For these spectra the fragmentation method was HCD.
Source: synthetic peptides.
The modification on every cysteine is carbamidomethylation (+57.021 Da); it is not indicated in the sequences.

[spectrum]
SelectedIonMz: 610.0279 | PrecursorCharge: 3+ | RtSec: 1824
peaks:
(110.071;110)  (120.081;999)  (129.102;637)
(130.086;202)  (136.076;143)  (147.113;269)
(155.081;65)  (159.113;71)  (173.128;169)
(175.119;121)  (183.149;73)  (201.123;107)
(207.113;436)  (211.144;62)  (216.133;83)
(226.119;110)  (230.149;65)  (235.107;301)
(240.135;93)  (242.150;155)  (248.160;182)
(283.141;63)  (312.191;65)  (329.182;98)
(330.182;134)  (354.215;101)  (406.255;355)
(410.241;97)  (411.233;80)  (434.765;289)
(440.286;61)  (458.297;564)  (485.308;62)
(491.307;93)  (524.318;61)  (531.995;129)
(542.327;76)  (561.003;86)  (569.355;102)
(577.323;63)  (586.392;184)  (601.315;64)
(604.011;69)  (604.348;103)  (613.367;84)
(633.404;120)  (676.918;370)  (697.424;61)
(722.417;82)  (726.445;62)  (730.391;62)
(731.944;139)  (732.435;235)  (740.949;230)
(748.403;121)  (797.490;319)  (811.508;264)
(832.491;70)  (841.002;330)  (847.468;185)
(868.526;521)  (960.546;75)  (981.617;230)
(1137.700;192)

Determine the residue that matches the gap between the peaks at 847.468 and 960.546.
The peaks are 113.078 apart, matching leucine or isoleucine (L/I) with residue mass 113.084.

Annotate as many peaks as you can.
120.081: imm. F, 129.102: y1-H2O, 130.086: y1-NH3, 147.113: y1, 155.081: internal GP, 173.128: internal SL-CO, 183.149: internal PL-CO, 201.123: internal SL, 207.113: a2, 211.144: internal PL, 216.133: internal SK, 226.119: internal PQ, 230.149: y2-H2O, 235.107: b2, 242.150: internal LQ, 248.160: y2, 283.141: internal GPQ, 312.191: internal PLT, 329.182: internal SLQ, 330.182: b3-H2O, 354.215: internal PQK, 406.255: y7++, 411.233: internal GPQK, 434.765: y8++, 440.286: y4-H2O, 458.297: y4, 491.307: y9++, 531.995: y15+++, 561.003: y16+++, 569.355: y11++, 586.392: y5, 604.348: parent-NH3+++, 633.404: y12++, 676.918: y13++, 697.424: y6-NH3, 730.391: b7-H2O, 731.944: y14-H2O++, 732.435: y14-NH3++, 740.949: y14++, 748.403: b7, 797.490: y15++, 811.508: y7, 832.491: b16-H2O++, 841.002: y16++, 847.468: b8, 868.526: y8, 960.546: b9, 981.617: y9, 1137.700: y11

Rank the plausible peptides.
FSLQSKGVLGPQKPLTK (99%)